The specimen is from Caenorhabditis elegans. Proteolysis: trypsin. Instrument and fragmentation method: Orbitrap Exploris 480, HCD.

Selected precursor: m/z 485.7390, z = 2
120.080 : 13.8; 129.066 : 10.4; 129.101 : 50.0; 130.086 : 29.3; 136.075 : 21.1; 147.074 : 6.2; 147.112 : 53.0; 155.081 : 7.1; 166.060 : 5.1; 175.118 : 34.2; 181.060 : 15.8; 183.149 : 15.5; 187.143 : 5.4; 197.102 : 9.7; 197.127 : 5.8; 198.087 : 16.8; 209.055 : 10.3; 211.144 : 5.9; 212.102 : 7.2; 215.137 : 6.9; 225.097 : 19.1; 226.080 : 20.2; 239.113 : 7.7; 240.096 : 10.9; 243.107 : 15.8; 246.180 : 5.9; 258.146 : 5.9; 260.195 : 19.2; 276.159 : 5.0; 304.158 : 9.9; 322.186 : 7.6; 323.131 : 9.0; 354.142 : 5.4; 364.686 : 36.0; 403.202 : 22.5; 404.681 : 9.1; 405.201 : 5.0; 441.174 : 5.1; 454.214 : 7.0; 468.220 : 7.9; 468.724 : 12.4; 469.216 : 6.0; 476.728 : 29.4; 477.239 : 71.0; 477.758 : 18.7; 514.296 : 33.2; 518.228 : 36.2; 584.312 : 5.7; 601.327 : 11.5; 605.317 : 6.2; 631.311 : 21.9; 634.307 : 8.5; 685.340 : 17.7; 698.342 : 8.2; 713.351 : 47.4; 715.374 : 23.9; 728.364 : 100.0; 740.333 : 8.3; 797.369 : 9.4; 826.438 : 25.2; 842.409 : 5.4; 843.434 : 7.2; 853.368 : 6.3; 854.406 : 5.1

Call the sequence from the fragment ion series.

Neutral precursor mass: 969.463 Da, from m/z 485.7390 at charge 2+.

y-ion ladder, read starting at the C-terminus, from H2O plus a proton (19.018):
y1 175.118: +156.100 = R
y3 403.202: +228.084 = a gap that could be M + P, or N + N
y4 518.228: +115.026 = D
y5 631.311: +113.083 = L/I
y6 728.364: +97.053 = P
y7 842.409: +114.045 = N
Taking the last y ion from MH+ leaves 128.06 = Q

Putting the steps together: QNPLD<gap 228.084>R. This is not a full sequence. Any L could be I.

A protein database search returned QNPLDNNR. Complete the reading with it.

228.084 = NN (calculated 228.086)
Whole peptide: calculated 969.463 Da, measured 969.463.

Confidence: 99%
Fragment matches: {"y1": 175.118, "b2-H2O": 225.097, "b2-NH3": 226.080, "b2": 243.107, "b3-NH3": 323.131, "y6++": 364.686, "y3": 403.202, "parent-H2O++": 476.728, "y4": 518.228, "y5": 631.311, "y6": 728.364, "y7": 842.409}